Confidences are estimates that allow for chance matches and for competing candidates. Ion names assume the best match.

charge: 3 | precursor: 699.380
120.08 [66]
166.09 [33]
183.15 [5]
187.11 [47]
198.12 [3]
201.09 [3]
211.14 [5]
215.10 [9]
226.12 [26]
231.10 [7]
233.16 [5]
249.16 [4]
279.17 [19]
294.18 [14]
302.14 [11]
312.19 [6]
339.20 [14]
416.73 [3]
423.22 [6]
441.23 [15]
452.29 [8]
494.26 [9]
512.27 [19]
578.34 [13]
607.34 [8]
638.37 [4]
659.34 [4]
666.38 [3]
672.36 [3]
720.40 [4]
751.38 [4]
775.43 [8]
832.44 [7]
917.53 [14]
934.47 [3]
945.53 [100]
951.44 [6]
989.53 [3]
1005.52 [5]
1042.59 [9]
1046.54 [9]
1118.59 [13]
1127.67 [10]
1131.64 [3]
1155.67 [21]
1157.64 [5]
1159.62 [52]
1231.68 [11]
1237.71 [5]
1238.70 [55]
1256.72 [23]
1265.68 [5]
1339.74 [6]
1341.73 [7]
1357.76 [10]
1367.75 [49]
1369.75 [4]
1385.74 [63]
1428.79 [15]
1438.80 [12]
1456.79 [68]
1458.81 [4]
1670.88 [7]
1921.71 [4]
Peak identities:
  166.09 y1
  279.17 y2
  215.10 b2
  666.38 b6
  989.53 b8
  1046.54 b9
  1159.62 b10
  1369.75 b12
  1670.88 b15
  187.11 a2
  1131.64 a10
  294.18 int. PLT-H2O
  302.14 int. TEA
  312.19 int. PLT
  339.20 int. PQI
  441.23 int. PLTE
  452.29 int. PQII
  512.27 int. PLTEA
  638.37 int. PQIIW
  659.34 int. PLTEAF
  775.43 int. PQIIWH
  120.08 imm. F
Best hit: DVPQIIWHGLPLTEAFLF
Match confidence: confident, 99%
Calculated mass: 2095.1142 Da; Explained intensity: 36%; Bonds covered: 9 of 17; Termini: one end was not made by the enzyme

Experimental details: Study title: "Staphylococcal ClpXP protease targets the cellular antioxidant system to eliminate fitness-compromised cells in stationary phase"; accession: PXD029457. The sample was prepared from Staphylococcus aureus. Digestion was done with trypsin. The peptides were measured on Orbitrap Fusion Lumos.